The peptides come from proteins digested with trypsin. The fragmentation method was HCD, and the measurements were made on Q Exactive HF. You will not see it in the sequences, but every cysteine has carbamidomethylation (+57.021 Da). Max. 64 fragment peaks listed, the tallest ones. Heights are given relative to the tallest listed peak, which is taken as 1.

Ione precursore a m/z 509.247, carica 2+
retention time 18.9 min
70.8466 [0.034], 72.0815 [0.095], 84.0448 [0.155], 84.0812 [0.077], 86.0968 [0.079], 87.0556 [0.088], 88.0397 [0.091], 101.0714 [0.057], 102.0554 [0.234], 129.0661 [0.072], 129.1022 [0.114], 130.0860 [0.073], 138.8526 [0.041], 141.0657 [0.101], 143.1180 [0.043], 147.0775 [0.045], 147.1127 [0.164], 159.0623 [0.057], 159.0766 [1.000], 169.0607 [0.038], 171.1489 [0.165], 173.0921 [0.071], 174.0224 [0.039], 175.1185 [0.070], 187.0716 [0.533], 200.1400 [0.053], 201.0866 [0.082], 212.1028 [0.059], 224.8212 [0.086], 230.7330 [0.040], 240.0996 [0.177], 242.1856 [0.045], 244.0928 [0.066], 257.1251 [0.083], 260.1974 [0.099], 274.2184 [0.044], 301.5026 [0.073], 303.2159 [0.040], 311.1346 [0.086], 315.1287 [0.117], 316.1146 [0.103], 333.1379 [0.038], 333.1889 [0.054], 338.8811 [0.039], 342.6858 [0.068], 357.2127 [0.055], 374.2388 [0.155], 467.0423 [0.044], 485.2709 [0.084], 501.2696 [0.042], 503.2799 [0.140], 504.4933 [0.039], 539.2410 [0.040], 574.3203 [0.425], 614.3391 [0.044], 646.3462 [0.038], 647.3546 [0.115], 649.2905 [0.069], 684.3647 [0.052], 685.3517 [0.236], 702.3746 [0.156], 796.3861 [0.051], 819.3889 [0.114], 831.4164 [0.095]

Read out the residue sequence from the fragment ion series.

Charge 2+ and m/z 509.247 put the neutral mass of the precursor at 1016.479 Da.

y series, read from the C-terminus, beginning at water plus a proton (19.018):
y1 147.1127: +128.0949 = K
y2 260.1974: +113.0847 = L/I
y3 374.2388: +114.0414 = N
y4 503.2799: +129.0411 = E
y5 574.3203: +71.0404 = A
y6 702.3746: +128.0543 = Q
y7 831.4164: +129.0418 = E
Spacing between the final y ion and MH+: 186.07 = a gap that could be W, or A + D, or E + G

b ions: N-terminus first, starting mass one proton (1.007):
b(n) 187.0716: +186.0643 = a gap that could be W, or A + D, or E + G
b(n) 316.1146: +129.0430 = E

Reading, N- to C-terminus: <gap 186.0643>EQAENLK (unresolved stretches are given as masses). Any L could be I.

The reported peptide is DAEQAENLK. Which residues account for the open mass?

The gap of 186.0643 is DA, calculated 186.064.
Peptide mass: 1016.477 Da (calculated).

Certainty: near certain, 99%
Ion assignments: 84.0448 -> immonium E-H2O; 84.0812 -> immonium K-NH3; 86.0968 -> immonium L/I; 87.0556 -> immonium N; 88.0397 -> a1; 101.0714 -> immonium Q; 102.0554 -> immonium E; 129.1022 -> y1-H2O; 130.0860 -> y1-NH3; 147.1127 -> y1; 159.0766 -> a2; 169.0607 -> b2-H2O; 173.0921 -> int. AE-CO; 187.0716 -> b2; 201.0866 -> int. AE; 242.1856 -> y2-H2O; 244.0928 -> int. EN; 260.1974 -> y2; 315.1287 -> int. AEN; 316.1146 -> b3; 342.6858 -> y6-H2O++; 357.2127 -> y3-NH3; 374.2388 -> y3; 485.2709 -> y4-H2O; 503.2799 -> y4; 574.3203 -> y5; 684.3647 -> y6-H2O; 685.3517 -> y6-NH3; 702.3746 -> y6; 831.4164 -> y7